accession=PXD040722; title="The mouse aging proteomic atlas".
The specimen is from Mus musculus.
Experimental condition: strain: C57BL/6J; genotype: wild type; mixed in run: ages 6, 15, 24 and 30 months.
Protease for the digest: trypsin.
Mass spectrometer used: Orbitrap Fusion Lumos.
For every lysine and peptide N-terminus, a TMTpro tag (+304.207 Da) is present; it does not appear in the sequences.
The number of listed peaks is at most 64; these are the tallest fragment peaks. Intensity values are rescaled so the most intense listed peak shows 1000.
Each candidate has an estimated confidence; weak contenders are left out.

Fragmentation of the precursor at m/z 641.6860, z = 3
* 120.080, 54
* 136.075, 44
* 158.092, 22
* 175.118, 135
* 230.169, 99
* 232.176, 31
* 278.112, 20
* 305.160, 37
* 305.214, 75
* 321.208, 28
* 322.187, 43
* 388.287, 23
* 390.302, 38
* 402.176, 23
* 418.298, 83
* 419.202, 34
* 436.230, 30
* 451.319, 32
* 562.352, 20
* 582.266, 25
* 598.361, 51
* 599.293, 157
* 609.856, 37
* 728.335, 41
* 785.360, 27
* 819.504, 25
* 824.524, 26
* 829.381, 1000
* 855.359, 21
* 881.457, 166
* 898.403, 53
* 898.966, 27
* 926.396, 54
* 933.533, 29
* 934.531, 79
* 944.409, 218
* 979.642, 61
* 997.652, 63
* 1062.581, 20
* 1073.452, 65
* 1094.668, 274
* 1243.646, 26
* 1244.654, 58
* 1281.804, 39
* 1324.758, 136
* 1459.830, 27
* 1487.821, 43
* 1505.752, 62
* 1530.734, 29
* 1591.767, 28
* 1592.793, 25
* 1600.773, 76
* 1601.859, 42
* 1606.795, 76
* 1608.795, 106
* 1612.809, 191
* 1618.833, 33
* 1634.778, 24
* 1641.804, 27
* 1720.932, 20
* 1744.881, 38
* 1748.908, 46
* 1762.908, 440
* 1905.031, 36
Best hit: LKEN[Deamidated]TEYNFR (confident)
PTMs: deamidation on N4 | Elemental formula: C74[13C]14H137N17[15N]4O26 | Theoretical neutral mass: 1922.0395 Da | Explained intensity: 58% | Source protein: Titin (Ttn, A2ASS6) | Observed mass: 1922.036 Da | Stretches of unproven order: none
Peaks accounted for: 120.080 is imm(F); 136.075 is imm(Y); 158.092 is y1-NH3; 175.118 is y1; 278.112 is int(YN); 305.160 is y2-NH3; 305.214 is whole tag; 322.187 is y2; 390.302 is a1; 418.298 is b1; 419.202 is y3-NH3; 436.230 is y3; 562.352 is int(KE); 582.266 is y4-NH3; 598.361 is b5++; 599.293 is y4; 728.335 is y5; 829.381 is y6; 926.396 is y7-H2O; 944.409 is y7; 979.642 is b3; 1073.452 is y8; 1094.668 is b4; 1324.758 is b6; 1459.830 is a7; 1487.821 is b7; 1505.752 is y9; 1601.859 is b8